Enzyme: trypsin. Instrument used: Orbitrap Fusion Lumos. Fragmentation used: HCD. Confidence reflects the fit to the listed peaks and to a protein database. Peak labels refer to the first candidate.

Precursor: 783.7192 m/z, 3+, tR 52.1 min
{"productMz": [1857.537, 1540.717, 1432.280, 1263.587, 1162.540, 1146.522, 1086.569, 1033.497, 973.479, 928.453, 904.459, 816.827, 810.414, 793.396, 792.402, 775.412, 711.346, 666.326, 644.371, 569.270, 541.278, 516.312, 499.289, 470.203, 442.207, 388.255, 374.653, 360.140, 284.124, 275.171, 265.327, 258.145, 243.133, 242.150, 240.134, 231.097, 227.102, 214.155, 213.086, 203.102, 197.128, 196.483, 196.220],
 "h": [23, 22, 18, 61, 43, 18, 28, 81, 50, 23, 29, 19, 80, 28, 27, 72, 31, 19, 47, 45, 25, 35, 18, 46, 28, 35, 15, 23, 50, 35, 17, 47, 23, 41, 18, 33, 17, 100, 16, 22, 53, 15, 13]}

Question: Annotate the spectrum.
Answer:
  275.171 y2
  388.255 y3
  516.312 y4
  644.371 y5
  775.412 y6
  904.459 y7
  1033.497 y8
  1162.540 y9
  1263.587 y10
  242.150 b2
  711.346 b6
  810.414 b7
  973.479 b8
  1086.569 b9
  258.145 y2-NH3
  499.289 y4-NH3
  792.402 b7-H2O
  214.155 a2
  203.102 internal-TE-CO
  213.086 internal-TE-H2O
  227.102 internal-PE
  231.097 internal-TE
  284.124 internal-PEG
  360.140 internal-TEE
  470.203 internal-PEGW
  569.270 internal-PEGWV

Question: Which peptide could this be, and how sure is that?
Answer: QLPEGWVYLTEEEMQQLQK
Conf.: high, 99%
Alternative assignments: none

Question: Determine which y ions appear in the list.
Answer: y2, y3, y4, y5, y6, y7, y8, y9 and y10.

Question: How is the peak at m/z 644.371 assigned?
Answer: The ion observed at m/z 644.371 is y5. It represents the last 5 residues (QQLQK), charge 1+.

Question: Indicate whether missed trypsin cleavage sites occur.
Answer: There are none.

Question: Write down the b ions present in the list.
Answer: b2, b6, b7, b8 and b9.